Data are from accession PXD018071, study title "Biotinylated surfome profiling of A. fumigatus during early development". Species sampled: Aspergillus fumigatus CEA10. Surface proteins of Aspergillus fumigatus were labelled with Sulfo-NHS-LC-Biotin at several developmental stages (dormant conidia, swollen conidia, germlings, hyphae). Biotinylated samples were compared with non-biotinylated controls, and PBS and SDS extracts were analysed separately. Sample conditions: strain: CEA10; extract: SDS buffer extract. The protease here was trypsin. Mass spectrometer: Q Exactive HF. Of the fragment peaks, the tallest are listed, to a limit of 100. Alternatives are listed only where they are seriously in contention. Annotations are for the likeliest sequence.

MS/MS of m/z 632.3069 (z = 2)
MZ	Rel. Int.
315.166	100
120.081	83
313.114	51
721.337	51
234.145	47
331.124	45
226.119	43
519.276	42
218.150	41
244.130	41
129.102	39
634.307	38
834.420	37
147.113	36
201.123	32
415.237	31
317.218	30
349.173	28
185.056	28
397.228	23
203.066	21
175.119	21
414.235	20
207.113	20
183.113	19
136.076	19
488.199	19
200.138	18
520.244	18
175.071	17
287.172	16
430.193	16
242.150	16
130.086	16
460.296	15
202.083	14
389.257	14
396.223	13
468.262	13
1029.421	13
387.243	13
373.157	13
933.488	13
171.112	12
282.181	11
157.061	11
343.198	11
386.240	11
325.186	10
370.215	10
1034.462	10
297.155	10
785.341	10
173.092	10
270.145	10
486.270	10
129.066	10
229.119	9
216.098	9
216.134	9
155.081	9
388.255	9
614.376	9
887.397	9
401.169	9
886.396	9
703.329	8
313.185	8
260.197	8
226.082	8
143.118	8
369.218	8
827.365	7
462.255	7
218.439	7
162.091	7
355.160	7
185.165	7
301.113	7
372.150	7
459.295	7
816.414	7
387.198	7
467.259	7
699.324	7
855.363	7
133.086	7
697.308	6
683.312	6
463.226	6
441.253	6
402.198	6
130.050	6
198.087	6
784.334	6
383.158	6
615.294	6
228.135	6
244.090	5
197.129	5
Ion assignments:
y1+ +K	147.113
y2+ +S	234.145
y3+ +D	349.173
y4+ +L	462.255
y5+ +G	519.276
y6+ +N[+0.9840]	634.307
y7+ +S	721.337
y8+ +L	834.420
y9+ +V	933.488
b2+ +DS	203.066
b3+ +Q	331.124
b4+ +V	430.193
y1-H2O+	129.102
y1-NH3+	130.086
y2-H2O+	216.134
y7-H2O+	703.329
y8-H2O+	816.414
b2-H2O+	185.056
b3-H2O+	313.114
a2+	175.071
a4+	402.198
internal-SQV-H2O	297.155
internal-SQV	315.166
internal-N[+0.9840]GLD	401.169
Peptide call: DSQVLSN[+0.9840]GLDSK
Reliability: almost certain, 99%
Modifications: deamidation on N7
Chemical formula: C51H86N14O23
Protein match: Ribosomal 40S subunit protein S18B (RPS18, A0A229YCQ7)
Location: 97-108
Organism: Aspergillus fumigatus
Neutral mass: 1262.599 Da
Residues the ladder does not order: D1-S2